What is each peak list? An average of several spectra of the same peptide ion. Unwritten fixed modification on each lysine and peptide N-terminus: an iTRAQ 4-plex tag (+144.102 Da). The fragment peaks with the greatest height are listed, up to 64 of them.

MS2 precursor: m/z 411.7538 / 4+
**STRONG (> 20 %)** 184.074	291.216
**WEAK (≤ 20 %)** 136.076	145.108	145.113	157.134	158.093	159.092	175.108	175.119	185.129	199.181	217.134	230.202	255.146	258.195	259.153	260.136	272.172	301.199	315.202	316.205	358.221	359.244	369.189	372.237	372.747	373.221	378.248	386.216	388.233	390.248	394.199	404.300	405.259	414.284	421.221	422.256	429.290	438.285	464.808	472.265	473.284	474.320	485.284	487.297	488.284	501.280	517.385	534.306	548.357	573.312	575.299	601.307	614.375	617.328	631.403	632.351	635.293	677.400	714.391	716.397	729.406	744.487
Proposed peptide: ITEEVAIIPSKR - confident, 99%
Mods: only the fixed ones
Chemical formula: C68[13C]6H130N18[15N]2O21
Explained intensity: 24%
Backbone bonds with an ion: 9 of 11
Residues whose order the peaks leave open: P9-K11
Identified fragments: 145.108 cleaved tag; 158.093 y1-NH3; 175.119 y1; 230.202 a1; 258.195 b1; 316.205 y4++; 359.244 b2; 372.747 y5++; 429.290 y6++; 464.808 y7++; 488.284 b3; 614.375 y4-NH3; 617.328 b4; 631.403 y4; 716.397 b5; 744.487 y5

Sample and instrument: Species sampled: Plasmodium falciparum. Fragmentation = HCD.